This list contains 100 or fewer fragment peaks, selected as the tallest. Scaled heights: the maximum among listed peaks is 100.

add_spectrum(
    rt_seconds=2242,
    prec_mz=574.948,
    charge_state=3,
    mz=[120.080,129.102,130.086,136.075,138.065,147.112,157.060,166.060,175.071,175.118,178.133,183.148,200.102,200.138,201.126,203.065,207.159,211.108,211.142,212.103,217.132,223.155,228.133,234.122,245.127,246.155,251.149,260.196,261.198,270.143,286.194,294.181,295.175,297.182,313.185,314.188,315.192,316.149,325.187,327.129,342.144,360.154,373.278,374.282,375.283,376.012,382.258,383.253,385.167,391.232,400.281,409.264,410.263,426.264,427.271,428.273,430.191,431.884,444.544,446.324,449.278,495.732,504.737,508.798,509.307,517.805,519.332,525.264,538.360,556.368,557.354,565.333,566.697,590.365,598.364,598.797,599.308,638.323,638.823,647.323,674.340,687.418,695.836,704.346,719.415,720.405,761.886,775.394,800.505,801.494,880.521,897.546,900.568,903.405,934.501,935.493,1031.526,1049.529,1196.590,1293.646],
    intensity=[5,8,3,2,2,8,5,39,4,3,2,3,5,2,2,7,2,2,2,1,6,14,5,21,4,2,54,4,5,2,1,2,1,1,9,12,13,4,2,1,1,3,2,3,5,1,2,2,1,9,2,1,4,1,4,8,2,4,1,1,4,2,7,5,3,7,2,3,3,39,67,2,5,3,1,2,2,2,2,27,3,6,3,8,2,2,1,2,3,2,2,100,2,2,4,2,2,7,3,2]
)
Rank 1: SDINPFDSQEAKPFK
Confidence: high
Molecular formula: C77H115N19O26
Intensity explained: 18%
Bond coverage: 12 of 14
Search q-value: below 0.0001
Source protein: COP9 signalosome complex subunit 2 (csn-2, O01422)
Position in protein: 289-303
Organism: Caenorhabditis elegans
Measured neutral mass: 1721.822 Da
Residues the ladder does not order: S1-D2, S8-Q9
Peak labels: 120.08: F immonium, 129.10: y1-H2O, 130.09: y1-NH3, 147.11: y1, 175.07: a2, 203.07: b2, 294.18: y2, 316.15: b3, 391.23: y3, 430.19: b4, 519.33: y4, 525.26: y9²⁺, 590.37: y5, 598.80: y10²⁺, 638.32: y11-H2O²⁺, 638.82: y11-H2O²⁺ iso1, 647.32: y11²⁺, 695.84: y12-NH3²⁺, 704.35: y12²⁺, 719.42: y6, 934.50: y8, 1031.53: y9-H2O, 1049.53: y9, 1196.59: y10, 1293.65: y11

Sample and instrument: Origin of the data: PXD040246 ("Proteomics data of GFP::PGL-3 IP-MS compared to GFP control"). Sample origin: Caenorhabditis elegans. Sample details: material: embryos; treatment: heat stress (26 °C); extract: GFP-Trap immunoprecipitation. Peptides were produced with trypsin as the protease. Instrument: Orbitrap Exploris 480; fragmentation: HCD.